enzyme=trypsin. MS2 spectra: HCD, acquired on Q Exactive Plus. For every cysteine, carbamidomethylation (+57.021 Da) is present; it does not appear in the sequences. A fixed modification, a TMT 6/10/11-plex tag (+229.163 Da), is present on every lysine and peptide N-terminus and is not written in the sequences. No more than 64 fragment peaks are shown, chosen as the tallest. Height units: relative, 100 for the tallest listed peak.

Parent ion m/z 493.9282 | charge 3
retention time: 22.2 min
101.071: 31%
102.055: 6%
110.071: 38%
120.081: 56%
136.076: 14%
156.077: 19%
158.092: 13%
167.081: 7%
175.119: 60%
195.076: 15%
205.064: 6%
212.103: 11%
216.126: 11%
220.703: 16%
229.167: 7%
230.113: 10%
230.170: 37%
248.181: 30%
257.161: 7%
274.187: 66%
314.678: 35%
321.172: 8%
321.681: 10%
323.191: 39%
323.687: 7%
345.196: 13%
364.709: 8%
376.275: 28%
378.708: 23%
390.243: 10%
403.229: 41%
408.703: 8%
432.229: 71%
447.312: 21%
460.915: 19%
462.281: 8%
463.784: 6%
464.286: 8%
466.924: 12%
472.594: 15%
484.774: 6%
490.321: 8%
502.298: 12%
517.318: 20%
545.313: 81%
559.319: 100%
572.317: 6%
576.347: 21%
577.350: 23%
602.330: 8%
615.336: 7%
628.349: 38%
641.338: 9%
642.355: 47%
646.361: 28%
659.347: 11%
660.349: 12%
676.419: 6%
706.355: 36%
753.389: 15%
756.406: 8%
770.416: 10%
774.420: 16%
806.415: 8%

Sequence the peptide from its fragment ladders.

The precursor ion at m/z 493.9282 carries charge 3+, so its neutral mass is 1478.763 Da.

y series from the C-terminal end, starting value H2O + H+ (19.018):
y1 175.119: +156.101 = R
y2 274.187: +99.068 = V
y3 403.229: +129.042 = E
y4 502.298: +99.069 = V
y5 559.319: +57.021 = G
y6 706.355: +147.036 = M(+15.99)
Subtracting the last y ion from MH+: 773.42 = unidentified residues

Starting from a proton (1.007), the b series reads from the N-terminus:
b1 345.196: +344.189 = D with the terminal +229.16
b2 432.229: +87.033 = S
b3 545.313: +113.084 = L/I
b4 646.361: +101.048 = T
b5 774.420: +128.059 = Q

Calculated mass 1478.760 Da; matched peptide DSLTQM(ox)GVEVR. The masses do not tell L from I, so that choice is not read from the ladders.

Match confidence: near certain, 99%
Explained peaks:
mz,ion
101.071,immonium Q
102.055,immonium E
158.092,y(1)-17
175.119,y(1)
205.064,int(M(ox)G)
212.103,int(TQ-18)
230.113,int(TQ)
230.170,intact tag
257.161,y(2)-17
274.187,y(2)
345.196,b(1)
403.229,y(3)
408.703,y(7)-18(2+)
432.229,b(2)
472.594,precursor-64(3+)
502.298,y(4)
517.318,a(3)
545.313,b(3)
559.319,y(5)
628.349,b(4)-18
642.355,y(6)-64
646.361,b(4)
706.355,y(6)
756.406,b(5)-18
770.416,y(7)-64
774.420,b(5)